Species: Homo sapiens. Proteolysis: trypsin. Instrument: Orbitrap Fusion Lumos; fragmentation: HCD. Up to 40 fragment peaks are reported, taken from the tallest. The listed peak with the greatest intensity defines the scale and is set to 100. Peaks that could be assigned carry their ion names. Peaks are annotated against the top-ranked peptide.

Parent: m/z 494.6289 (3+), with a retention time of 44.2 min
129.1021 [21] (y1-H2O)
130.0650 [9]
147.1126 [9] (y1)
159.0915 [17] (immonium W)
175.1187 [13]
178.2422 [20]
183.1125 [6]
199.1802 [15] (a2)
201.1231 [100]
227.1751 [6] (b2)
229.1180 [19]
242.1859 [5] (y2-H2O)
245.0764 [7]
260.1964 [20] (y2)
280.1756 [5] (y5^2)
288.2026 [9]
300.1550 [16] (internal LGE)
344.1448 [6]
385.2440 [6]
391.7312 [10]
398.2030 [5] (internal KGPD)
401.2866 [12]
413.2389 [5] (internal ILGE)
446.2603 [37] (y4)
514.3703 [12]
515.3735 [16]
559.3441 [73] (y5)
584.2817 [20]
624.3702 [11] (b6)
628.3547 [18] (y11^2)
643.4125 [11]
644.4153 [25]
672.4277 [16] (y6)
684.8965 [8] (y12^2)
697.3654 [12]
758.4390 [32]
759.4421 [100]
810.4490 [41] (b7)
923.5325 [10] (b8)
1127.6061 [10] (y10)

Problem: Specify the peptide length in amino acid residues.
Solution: Length: 13 residues.

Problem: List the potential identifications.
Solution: LLKGPDWILGEIK [secure, 99%]

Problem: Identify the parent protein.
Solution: NADH dehydrogenase [ubiquinone] flavoprotein 1, mitochondrial (NDUFV1, P49821), residues 69 to 81.

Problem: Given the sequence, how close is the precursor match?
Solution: The calculated m/z is 494.6291, so the error is -0.3 ppm.

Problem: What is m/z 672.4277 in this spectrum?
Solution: That peak, m/z 672.4277, is y6: the last 6 residues (ILGEIK), charge 1+.

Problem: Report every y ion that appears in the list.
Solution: y1, y2, y4, y5, y6, y10, y11 and y12.